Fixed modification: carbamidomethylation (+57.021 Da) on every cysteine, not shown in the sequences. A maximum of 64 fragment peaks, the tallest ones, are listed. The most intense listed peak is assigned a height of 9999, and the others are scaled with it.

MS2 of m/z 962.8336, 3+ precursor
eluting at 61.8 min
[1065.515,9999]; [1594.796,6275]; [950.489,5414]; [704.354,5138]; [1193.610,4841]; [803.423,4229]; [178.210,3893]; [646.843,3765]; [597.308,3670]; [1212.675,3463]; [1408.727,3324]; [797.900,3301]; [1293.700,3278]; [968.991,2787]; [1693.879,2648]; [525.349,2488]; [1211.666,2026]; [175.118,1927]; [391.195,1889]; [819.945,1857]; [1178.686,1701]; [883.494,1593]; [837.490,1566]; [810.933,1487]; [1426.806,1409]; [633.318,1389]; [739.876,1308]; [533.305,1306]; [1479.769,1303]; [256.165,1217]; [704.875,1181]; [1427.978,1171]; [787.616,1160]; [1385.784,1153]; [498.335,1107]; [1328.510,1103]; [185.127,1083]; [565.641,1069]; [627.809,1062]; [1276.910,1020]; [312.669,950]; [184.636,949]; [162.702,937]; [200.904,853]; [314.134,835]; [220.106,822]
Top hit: LAAIRPSQIDLDDADVKDFVAEISER - confident
Modified residues: none
Molecular formula: C125H204N34O44
Monoisotopic mass: 2885.4771 Da
Precursor mass error: +0.7 ppm
Backbone bonds with an ion: 18 of 25
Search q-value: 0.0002
From protein: Fatty acid synthase (MSMEI_4637, I7GCU8)
Position in protein: 1500-1525
Residues whose order the peaks leave open: L1-A2, I4-R5, P6-Q8, I9-D10, E22-I23, S24-E25
Assignments: 175.118 -> y1 | 391.195 -> y3 | 633.318 -> y5 | 704.354 -> y6 | 803.423 -> y7 | 950.489 -> y8 | 1065.515 -> y9 | 1193.610 -> y10 | 597.308 -> y10(2+) | 646.843 -> y11(2+) | 739.876 -> y13(2+) | 185.127 -> b2 | 256.165 -> b3 | 525.349 -> b5 | 837.490 -> b8 | 533.305 -> b10(2+) | 1178.686 -> b11 | 1293.700 -> b12 | 1408.727 -> b13 | 704.875 -> b13(2+) | 1479.769 -> b14 | 1594.796 -> b15 | 797.900 -> b15(2+) | 1693.879 -> b16 | 968.991 -> b18(2+)

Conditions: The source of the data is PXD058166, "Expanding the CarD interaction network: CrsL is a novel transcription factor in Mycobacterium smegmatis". The sample comes from Mycolicibacterium smegmatis. Sample details: material: cells; genotype: CarD-FLAG; treatment: anhydrotetracycline induction; dose: 1 ng/mL anhydrotetracycline; time: exponential phase (6 h); medium: Middlebrook 7H9 with 0.2% glycerol and 0.05% Tween 80; extract: anti-FLAG immunoprecipitation eluate. The digesting enzyme was trypsin. The fragmentation method was HCD, and the measurements were made on Orbitrap Fusion Lumos.